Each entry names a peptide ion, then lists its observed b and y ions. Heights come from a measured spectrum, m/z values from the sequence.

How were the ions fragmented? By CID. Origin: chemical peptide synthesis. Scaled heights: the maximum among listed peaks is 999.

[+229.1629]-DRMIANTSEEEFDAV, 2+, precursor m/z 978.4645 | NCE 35
- m/z 884.4065 (999) (b(13)^2)
- m/z 919.9250 (350) (b(14)^2)
- m/z 753.3588 (170) (b(11)^2)
- m/z 826.8930 (110) (b(12)^2)
- m/z 930.5029 (110) (b(6))
- m/z 688.8375 (90) (b(10)^2)
- m/z 624.3162 (60) (b(9)^2)
- m/z 745.4228 (40) (b(4))
- m/z 816.4599 (30) (b(5))
- m/z 838.3465 (30) (y(7))
- m/z 345.1971 (20) (b(1))
- m/z 925.3785 (20) (y(8))
- m/z 1031.5505 (20) (b(7))
- m/z 1247.6251 (20) (b(9))
- m/z 1376.6677 (20) (b(10))
- m/z 1505.7103 (20) (b(11))
- m/z 1611.7319 (20) (y(14))
- m/z 501.2982 (10) (b(2))
- m/z 559.7949 (10) (b(8)^2)
- m/z 806.3696 (10) (y(14)^2)

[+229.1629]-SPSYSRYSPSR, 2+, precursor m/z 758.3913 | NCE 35
- m/z 671.3354 (999) (b(10)^2)
- m/z 383.2037 (602) (y(6)^2)
- m/z 600.2938 (538) (y(10)^2)
- m/z 664.3503 (525) (b(4))
- m/z 1341.6637 (487) (b(10))
- m/z 609.2991 (448) (y(5))
- m/z 317.2022 (423) (b(1))
- m/z 1199.5803 (333) (y(10))
- m/z 1157.5789 (230) (b(8))
- m/z 907.4835 (218) (b(6))
- m/z 359.2037 (179) (y(3))
- m/z 627.8195 (115) (b(9)^2)
- m/z 446.2358 (102) (y(4))
- m/z 454.2454 (102) (b(6)^2)
- m/z 501.2870 (102) (b(3))
- m/z 535.7770 (90) (b(7)^2)
- m/z 551.7675 (90) (y(9)^2)
- m/z 579.2931 (90) (b(8)^2)
- m/z 1070.5469 (64) (b(7))
- m/z 508.2514 (51) (y(8)^2)
- m/z 852.4323 (51) (y(7))
- m/z 305.1532 (38) (y(5)^2)
- m/z 414.2550 (38) (b(2))
- m/z 751.3824 (38) (b(5))
- m/z 1015.4955 (38) (y(8))
- m/z 1102.5276 (38) (y(9))
- m/z 426.7198 (26) (y(7)^2)
- m/z 765.4002 (26) (y(6))

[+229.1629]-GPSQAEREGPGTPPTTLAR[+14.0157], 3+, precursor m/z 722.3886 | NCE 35
- m/z 683.8755 (999) (y(13)^2)
- m/z 769.4567 (999) (y(7))
- m/z 698.8546 (709) (b(12)^2)
- m/z 989.0156 (709) (b(18)^2)
- m/z 939.9871 (629) (y(18)^2)
- m/z 799.4147 (619) (b(6))
- m/z 953.4970 (450) (b(17)^2)
- m/z 1081.6000 (310) (y(11))
- m/z 896.9550 (300) (b(16)^2)
- m/z 478.2616 (260) (b(7)^2)
- m/z 599.3350 (260) (b(4))
- m/z 542.7828 (240) (b(8)^2)
- m/z 670.3721 (230) (b(5))
- m/z 385.2320 (200) (y(7)^2)
- m/z 571.2936 (200) (b(9)^2)
- m/z 672.4039 (200) (y(6))
- m/z 1024.5786 (200) (y(10))
- m/z 846.4312 (180) (b(15)^2)
- m/z 648.3307 (170) (b(11)^2)
- m/z 783.9153 (160) (y(15)^2)
- m/z 1210.6426 (140) (y(12))
- m/z 287.1917 (130) (b(1))
- m/z 927.5258 (110) (y(9))
- m/z 870.5043 (100) (y(8))
- m/z 237.6554 (80) (y(4)^2)
- m/z 847.9446 (80) (y(16)^2)
- m/z 464.2665 (70) (y(9)^2)
- m/z 1396.7018 (70) (b(12))
- m/z 471.2765 (60) (b(3))
- m/z 748.3968 (60) (y(14)^2)
- m/z 891.4607 (60) (y(17)^2)
- m/z 474.3035 (50) (y(4))
- m/z 541.3036 (50) (y(11)^2)
- m/z 575.3511 (50) (y(5))
- m/z 605.8250 (50) (y(12)^2)
- m/z 619.8200 (50) (b(10)^2)
- m/z 747.3809 (50) (b(13)^2)
- m/z 512.7929 (40) (y(10)^2)
- m/z 955.5159 (40) (b(7))
- m/z 1084.5585 (40) (b(8))
- m/z 336.7056 (30) (y(6)^2)
- m/z 1141.5800 (30) (b(9))
- m/z 373.2558 (20) (y(3))
- m/z 795.9073 (20) (b(14)^2)
- m/z 260.1717 (10) (y(2))
- m/z 384.2444 (10) (b(2))
- m/z 1238.6327 (10) (b(10))

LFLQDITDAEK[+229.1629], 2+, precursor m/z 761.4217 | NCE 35
- m/z 792.4301 (999) (y(5))
- m/z 376.2757 (410) (y(1))
- m/z 691.3824 (390) (y(4))
- m/z 1020.5411 (390) (y(7))
- m/z 505.3183 (340) (y(2))
- m/z 576.3555 (300) (y(3))
- m/z 730.4134 (280) (b(6))
- m/z 631.3455 (270) (y(9)^2)
- m/z 905.5141 (240) (y(6))
- m/z 617.3293 (170) (b(5))
- m/z 1146.5677 (150) (b(10))
- m/z 1148.5996 (120) (y(8))
- m/z 704.8797 (110) (y(10)^2)
- m/z 946.4880 (110) (b(8))
- m/z 1017.5251 (90) (b(9))
- m/z 574.8035 (80) (y(8)^2)
- m/z 261.1598 (70) (b(2))
- m/z 831.4611 (60) (b(7))
- m/z 374.2438 (50) (b(3))
- m/z 502.3024 (50) (b(4))
- m/z 1261.6837 (40) (y(9))
- m/z 453.2607 (20) (y(6)^2)

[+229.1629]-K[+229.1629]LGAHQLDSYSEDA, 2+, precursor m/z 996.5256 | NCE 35
- m/z 952.0017 (999) (b(13)^2)
- m/z 661.4033 (679) (b(8)^2)
- m/z 894.4882 (230) (b(12)^2)
- m/z 786.2788 (150) (y(7))
- m/z 965.6296 (110) (b(5))
- m/z 828.5707 (100) (b(4))
- m/z 603.8898 (90) (b(7)^2)
- m/z 704.9193 (90) (b(9)^2)
- m/z 1321.7992 (80) (b(8))
- m/z 587.4281 (70) (b(1))
- m/z 829.9670 (70) (b(11)^2)
- m/z 1093.6882 (70) (b(6))
- m/z 1164.4803 (60) (y(10))
- m/z 700.5121 (40) (b(2))
- m/z 757.5336 (40) (b(3))
- m/z 1206.7723 (40) (b(7))
- m/z 1292.5389 (20) (y(12))
- m/z 1405.6230 (20) (y(13))
- m/z 671.2519 (10) (y(6))
- m/z 899.3629 (10) (y(8))
- m/z 1027.4215 (10) (y(9))
- m/z 1235.5175 (10) (y(11))

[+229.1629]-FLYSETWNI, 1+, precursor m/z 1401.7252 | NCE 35
- m/z 1270.6306 (999) (b(8))
- m/z 970.5083 (679) (b(6))
- m/z 869.4606 (500) (b(5))
- m/z 1156.5876 (420) (b(7))
- m/z 653.3860 (220) (b(3))
- m/z 490.3227 (190) (b(2))
- m/z 740.4180 (180) (b(4))
- m/z 1025.4939 (60) (y(8))

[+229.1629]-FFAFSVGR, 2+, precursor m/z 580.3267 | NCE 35
- m/z 783.4148 (999) (y(7))
- m/z 377.2386 (589) (b(1))
- m/z 829.4446 (569) (b(5))
- m/z 636.3464 (420) (y(6))
- m/z 742.4125 (420) (b(4))
- m/z 985.5345 (420) (b(7))
- m/z 565.3093 (400) (y(5))
- m/z 595.3442 (390) (b(3))
- m/z 524.3070 (360) (b(2))
- m/z 928.5130 (310) (b(6))
- m/z 418.2408 (120) (y(4))
- m/z 175.1190 (110) (y(1))
- m/z 331.2088 (60) (y(3))
- m/z 232.1404 (40) (y(2))

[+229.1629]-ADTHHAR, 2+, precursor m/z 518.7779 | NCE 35
- m/z 416.2343 (999) (b(2))
- m/z 621.3216 (909) (y(5))
- m/z 396.2035 (300) (b(5)^2)
- m/z 654.3409 (290) (b(4))
- m/z 862.4369 (230) (b(6))
- m/z 431.7221 (170) (b(6)^2)
- m/z 175.1190 (140) (y(1))
- m/z 791.3998 (120) (b(5))
- m/z 736.3485 (80) (y(6))
- m/z 301.2073 (60) (b(1))
- m/z 383.2150 (60) (y(3))
- m/z 246.1561 (30) (y(2))
- m/z 368.6779 (10) (y(6)^2)